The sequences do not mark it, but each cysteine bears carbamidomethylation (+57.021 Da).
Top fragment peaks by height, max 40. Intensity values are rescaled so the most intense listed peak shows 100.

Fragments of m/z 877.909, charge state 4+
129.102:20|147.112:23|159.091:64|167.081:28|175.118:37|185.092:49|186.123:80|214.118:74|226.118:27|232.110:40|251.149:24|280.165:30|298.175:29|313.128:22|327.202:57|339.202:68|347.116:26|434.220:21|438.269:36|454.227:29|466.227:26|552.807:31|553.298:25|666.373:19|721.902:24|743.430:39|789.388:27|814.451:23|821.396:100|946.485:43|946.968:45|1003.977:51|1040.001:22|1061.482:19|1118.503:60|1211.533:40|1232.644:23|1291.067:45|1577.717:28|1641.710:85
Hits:
1) ADPSLWCVSAWNDN(deam)GKEQMVDASRPELLYR (45%)
2) ADPSLWCVSAWN(deam)DNGKEQMVDASRPELLYR (10%)
3) anything else (45%)
Same sequence; the site is what is uncertain.
Annotated peaks (best match): 159.091 -> imm(W), 946.485 -> y16++, 175.118 -> y1, 552.807 -> y9++, 1577.717 -> b28-NH3++, 466.227 -> b5-H2O

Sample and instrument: The sample was obtained from Homo sapiens. Sample details: clinical group: histologically normal; time: adult; material: ovary; extract: basic reversed-phase peptide fractionation; method: basic reversed-phase fractionation, LTQ Orbitrap Elite; fraction: 16. Enzymatic digestion was performed using trypsin. Precursors were fragmented using HCD.